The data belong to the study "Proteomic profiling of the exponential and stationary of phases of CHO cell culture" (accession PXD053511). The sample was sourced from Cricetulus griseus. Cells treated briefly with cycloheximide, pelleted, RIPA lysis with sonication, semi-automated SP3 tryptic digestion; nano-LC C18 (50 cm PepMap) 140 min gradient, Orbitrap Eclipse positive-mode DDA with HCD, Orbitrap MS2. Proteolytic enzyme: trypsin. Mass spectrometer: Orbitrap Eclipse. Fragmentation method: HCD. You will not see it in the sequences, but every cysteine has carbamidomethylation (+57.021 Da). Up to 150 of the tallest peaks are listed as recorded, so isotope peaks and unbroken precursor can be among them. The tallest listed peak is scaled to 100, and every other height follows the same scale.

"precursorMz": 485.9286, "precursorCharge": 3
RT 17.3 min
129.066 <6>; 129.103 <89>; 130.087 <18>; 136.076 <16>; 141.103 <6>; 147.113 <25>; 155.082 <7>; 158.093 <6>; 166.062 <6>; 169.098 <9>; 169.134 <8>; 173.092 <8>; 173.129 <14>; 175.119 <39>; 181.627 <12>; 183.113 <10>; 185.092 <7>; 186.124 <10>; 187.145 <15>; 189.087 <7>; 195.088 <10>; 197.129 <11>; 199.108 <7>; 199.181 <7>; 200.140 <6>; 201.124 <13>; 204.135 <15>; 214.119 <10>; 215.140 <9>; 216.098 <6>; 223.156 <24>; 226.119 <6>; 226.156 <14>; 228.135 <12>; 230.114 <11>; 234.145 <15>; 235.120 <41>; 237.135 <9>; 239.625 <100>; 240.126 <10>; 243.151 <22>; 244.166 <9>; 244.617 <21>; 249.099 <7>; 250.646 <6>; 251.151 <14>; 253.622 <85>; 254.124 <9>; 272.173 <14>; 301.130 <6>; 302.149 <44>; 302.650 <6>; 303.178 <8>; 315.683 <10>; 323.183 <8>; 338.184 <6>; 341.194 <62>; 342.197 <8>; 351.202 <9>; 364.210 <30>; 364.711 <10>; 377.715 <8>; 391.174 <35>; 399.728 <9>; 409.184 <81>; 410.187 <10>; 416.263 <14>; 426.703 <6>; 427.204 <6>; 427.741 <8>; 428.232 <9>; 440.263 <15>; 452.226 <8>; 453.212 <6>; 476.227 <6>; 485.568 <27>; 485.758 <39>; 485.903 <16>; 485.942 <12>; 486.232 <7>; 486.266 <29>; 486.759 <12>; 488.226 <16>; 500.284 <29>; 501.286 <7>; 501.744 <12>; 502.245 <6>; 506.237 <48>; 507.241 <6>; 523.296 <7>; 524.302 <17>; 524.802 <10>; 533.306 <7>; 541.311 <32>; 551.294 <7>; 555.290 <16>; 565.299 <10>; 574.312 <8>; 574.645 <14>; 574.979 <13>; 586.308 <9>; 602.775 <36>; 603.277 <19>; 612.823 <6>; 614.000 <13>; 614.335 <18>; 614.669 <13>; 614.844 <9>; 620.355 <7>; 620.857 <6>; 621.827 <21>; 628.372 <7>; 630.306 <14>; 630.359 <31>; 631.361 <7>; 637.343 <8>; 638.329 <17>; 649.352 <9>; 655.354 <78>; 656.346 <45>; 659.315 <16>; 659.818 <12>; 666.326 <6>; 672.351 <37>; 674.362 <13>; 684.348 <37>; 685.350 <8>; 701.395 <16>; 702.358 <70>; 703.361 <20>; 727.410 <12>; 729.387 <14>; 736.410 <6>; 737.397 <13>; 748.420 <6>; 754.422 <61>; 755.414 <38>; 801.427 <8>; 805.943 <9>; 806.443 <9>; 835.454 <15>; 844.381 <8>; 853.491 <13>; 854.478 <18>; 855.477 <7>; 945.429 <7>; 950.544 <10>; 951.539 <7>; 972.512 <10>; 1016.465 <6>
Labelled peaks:
y1: 147.113
y2: 204.135
y3: 341.194
y4: 440.263
y5: 541.311
y6: 655.354
y7: 754.422
y7++: 377.715
y8: 853.491
y9: 950.544
y10++: 524.302
b2: 235.120
b4: 409.184
b5: 506.237
b5++: 253.622
b6++: 302.149
b7: 702.358
b8: 801.427
y1-H2O: 129.103
y1-NH3: 130.087
y2-H2O: 186.124
y3-H2O: 323.183
y5-H2O: 523.296
y6-H2O: 637.343
y6-NH3: 638.329
y7-H2O: 736.410
y7-NH3: 737.397
b4-H2O: 391.174
b5-H2O: 488.226
b5-H2O++: 244.617
b7-H2O: 684.348
a7: 674.362
internal PV-CO: 169.134
internal TV-CO: 173.129
internal TV-H2O: 183.113
internal PS: 185.092
internal HG: 195.088
internal PV: 197.129
internal TV: 201.124
internal VN: 214.119
internal NT: 216.098
internal VH: 237.135
internal TVH: 338.184
internal NTVH: 452.226
internal PSSPPV: 565.299
b5++ isotope: 254.124
b6++ isotope: 302.650
y3 isotope: 342.197
b4 isotope: 410.187
b5 isotope: 507.241
y10++ isotope: 524.802
b7-H2O isotope: 685.350
b7 isotope: 703.361
y9 isotope: 951.539
Assignment: HPSSPPVVNTVHGK, 0.99
Modifications: none
Molecular formula: C64H102N20O19
Monoisotopic mass: 1454.7630 Da
Precursor error: +0.7 ppm
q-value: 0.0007
Neutral mass: 1454.764 Da
Cleavage: one end was not made by the enzyme
Order taken from the database: H1-P2